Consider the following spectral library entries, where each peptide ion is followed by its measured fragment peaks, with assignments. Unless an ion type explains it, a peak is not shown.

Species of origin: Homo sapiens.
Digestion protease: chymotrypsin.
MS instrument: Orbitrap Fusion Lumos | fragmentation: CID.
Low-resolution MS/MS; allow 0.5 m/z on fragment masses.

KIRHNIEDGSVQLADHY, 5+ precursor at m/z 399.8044
'309.98': 128 "y5 2+"
'373.88': 374 "y6 2+"
'384.57': 167 "b10 3+"
'417.54': 220 "b11 3+"
'423.38': 165 "y7 2+"
'434.30': 183 "y3"
'435.28': 43 "y3 13C"
'460.30': 999 "b12 3+"
'498.00': 163 "b13 3+"
'505.25': 488 "y4"
'506.23': 134 "y4 13C"
'576.26': 646 "b10 2+"
'618.35': 568 "y5"
'619.31': 204 "y5 13C"
'625.58': 225 "b11 2+"
Estimated probability: 99%

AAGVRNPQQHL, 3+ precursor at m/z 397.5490
'143.27': 38 "b2"
'380.32': 210 "y3-NH3"
'381.27': 50 "y3-NH3 13C"
'496.38': 22 "y8 2+"
'525.14': 999 "y4 or y9 2+"
'560.49': 70 "y10 2+"
Estimated probability: 99%